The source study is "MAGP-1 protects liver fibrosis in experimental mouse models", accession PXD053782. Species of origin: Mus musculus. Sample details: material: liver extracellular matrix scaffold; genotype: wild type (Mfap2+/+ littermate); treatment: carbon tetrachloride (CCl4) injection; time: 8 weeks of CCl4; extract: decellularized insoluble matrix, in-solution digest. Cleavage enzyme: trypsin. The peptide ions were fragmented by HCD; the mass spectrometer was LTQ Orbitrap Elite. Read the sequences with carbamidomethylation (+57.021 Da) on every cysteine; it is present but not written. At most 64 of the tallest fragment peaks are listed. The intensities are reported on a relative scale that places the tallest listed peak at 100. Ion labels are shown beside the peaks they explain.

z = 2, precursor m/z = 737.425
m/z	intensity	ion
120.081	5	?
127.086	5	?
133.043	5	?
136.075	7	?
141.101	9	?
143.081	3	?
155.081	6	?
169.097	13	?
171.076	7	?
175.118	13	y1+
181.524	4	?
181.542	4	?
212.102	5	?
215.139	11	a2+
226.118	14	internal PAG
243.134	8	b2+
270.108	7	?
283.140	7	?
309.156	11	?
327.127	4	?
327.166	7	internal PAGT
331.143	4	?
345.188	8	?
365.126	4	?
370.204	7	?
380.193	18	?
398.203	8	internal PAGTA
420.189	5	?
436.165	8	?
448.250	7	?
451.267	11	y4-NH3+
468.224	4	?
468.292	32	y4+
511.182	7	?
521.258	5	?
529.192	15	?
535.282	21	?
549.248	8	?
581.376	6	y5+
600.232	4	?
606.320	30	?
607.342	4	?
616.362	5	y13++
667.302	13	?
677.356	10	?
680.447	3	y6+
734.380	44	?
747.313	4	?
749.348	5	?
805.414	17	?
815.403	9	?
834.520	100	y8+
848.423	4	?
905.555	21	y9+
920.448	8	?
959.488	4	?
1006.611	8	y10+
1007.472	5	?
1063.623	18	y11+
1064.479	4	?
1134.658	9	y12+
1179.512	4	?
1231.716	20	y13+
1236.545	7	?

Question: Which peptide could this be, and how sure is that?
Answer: IEPAGTAPGVIPPVR
Match confidence: 99%

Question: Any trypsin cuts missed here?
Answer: None were missed.

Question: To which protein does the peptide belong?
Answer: Basement membrane-specific heparan sulfate proteoglycan core protein (Hspg2, E9PZ16), residues 2424 to 2438.

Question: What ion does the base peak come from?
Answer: The m/z 834.520 peak is y8+, meaning the last 8 residues (PGVIPPVR), charge 1+.

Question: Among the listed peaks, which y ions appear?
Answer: y1, y4, y5, y6, y8, y9, y10, y11, y12 and y13.